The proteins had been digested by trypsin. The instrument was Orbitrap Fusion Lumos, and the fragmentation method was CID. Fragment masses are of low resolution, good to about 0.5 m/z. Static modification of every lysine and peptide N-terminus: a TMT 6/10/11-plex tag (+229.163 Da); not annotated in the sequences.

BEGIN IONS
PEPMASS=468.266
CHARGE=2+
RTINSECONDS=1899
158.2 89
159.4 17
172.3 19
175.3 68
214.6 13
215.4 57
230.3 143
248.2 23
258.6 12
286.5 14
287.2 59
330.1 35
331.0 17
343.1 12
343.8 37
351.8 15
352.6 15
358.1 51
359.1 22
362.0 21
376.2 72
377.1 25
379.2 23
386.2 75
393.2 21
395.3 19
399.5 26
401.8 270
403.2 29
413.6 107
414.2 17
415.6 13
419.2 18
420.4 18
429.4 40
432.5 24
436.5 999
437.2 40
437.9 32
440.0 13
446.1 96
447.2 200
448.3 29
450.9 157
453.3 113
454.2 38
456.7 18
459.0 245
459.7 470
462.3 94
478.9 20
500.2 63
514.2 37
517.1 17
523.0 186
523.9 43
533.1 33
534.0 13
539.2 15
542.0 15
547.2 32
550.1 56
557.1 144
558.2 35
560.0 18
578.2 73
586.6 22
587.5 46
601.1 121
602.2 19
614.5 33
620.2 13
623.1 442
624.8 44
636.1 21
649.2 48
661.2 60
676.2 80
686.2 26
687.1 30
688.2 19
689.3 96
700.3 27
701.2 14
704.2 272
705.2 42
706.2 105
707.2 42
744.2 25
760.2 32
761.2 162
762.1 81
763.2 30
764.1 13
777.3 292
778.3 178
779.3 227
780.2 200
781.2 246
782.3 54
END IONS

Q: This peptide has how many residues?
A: It contains 7 residues.

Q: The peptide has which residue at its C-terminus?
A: R, arginine.

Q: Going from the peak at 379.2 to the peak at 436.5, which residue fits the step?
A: The difference is 57.3, which corresponds to glycine (G), residue mass 57.0.

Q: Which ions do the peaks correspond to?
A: 379.2 y3+ +FGR, 436.5 y4+ +G, 550.1 y5+ +N, 649.2 y6+ +V, 287.2 b1+ +G, 386.2 b2+ +V, 500.2 b3+ +N, 557.1 b4+ +G, 704.2 b5+ +F, 761.2 b6+ +G, 533.1 y5-NH3+, 686.2 b5-H2O+, 744.2 b6-NH3+, 358.1 a2+, 459.0 prec-H2O++, 534.0 y5-NH3+ M+1, 558.2 b4+ M+1, 705.2 b5+ M+1, 762.1 b6+ M+1

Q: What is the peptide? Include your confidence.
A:
1. GVNGFGR (firm, 98%)